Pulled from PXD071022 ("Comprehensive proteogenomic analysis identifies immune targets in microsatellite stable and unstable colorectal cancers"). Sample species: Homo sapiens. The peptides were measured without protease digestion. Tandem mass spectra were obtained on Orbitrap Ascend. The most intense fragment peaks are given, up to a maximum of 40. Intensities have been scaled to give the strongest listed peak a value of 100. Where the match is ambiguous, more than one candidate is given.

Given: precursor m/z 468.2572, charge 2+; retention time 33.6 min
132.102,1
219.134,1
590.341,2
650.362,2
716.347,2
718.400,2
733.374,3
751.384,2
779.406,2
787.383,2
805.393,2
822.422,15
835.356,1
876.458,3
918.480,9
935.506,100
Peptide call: REFSGRAL - weak; else REQYRAL - very weak; else REAYGRAL - very weak
Different peptides fit this precursor.
Precursor neutral mass: 934.500 Da
Annotation (top candidate):
y1: 132.10
y6: 650.36
b6-NH3: 716.35
b6: 733.37
y7: 779.41
b7-NH3: 787.38
precursor: 935.51